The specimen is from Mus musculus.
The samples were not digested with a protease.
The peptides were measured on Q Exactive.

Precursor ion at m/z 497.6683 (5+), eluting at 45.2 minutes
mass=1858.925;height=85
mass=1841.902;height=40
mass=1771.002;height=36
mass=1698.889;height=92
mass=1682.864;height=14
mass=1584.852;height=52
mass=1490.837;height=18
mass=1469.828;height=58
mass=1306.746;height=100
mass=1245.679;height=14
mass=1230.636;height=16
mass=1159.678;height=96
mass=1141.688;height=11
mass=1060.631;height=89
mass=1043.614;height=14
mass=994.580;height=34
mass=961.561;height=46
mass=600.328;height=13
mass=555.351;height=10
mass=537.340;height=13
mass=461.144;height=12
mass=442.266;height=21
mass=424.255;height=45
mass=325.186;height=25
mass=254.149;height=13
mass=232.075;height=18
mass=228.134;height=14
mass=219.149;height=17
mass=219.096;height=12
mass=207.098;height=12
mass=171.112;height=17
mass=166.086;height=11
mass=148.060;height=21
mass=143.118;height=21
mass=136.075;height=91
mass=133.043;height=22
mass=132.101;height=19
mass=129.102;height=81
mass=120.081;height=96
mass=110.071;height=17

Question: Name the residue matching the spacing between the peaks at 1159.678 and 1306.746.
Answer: The observed gap, 147.068, agrees with the residue mass of phenylalanine (F), 147.068.

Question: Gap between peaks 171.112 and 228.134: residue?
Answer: A difference of 57.022 is observed; it matches glycine (G), residue mass 57.021.

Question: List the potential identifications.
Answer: VAGLTIAC[Carbamidomethyl]NDYFVVNMKQKGKK
Estimated probability: 99%
Alternatives: none

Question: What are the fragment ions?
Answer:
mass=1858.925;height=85 y15
mass=1841.902;height=40 y15-NH3
mass=1771.002;height=36 unassigned
mass=1698.889;height=92 y14
mass=1682.864;height=14 unassigned
mass=1584.852;height=52 y13
mass=1490.837;height=18 unassigned
mass=1469.828;height=58 y12
mass=1306.746;height=100 y11
mass=1245.679;height=14 unassigned
mass=1230.636;height=16 unassigned
mass=1159.678;height=96 y10
mass=1141.688;height=11 unassigned
mass=1060.631;height=89 y9
mass=1043.614;height=14 y9-NH3
mass=994.580;height=34 unassigned
mass=961.561;height=46 y8
mass=600.328;height=13 unassigned
mass=555.351;height=10 b6
mass=537.340;height=13 b6-H2O
mass=461.144;height=12 int AC[Carbamidomethyl]ND
mass=442.266;height=21 b5
mass=424.255;height=45 y7²⁺
mass=325.186;height=25 unassigned
mass=254.149;height=13 unassigned
mass=232.075;height=18 int AC[Carbamidomethyl]
mass=228.134;height=14 b3
mass=219.149;height=17 unassigned
mass=219.096;height=12 unassigned
mass=207.098;height=12 unassigned
mass=171.112;height=17 b2
mass=166.086;height=11 unassigned
mass=148.060;height=21 unassigned
mass=143.118;height=21 a2
mass=136.075;height=91 immonium Y
mass=133.043;height=22 immonium C(cam)
mass=132.101;height=19 unassigned
mass=129.102;height=81 y1-H2O
mass=120.081;height=96 immonium F
mass=110.071;height=17 unassigned

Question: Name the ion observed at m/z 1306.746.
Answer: The m/z 1306.746 peak is y11, meaning the last 11 residues (FVVNMKQKGKK), charge 1+.

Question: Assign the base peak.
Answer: mz=1306.746; ion=y11; description=the last 11 residues (FVVNMKQKGKK), charge 1+

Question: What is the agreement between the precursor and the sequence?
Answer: The deviation from the calculated m/z of 497.6679 is +0.9 ppm.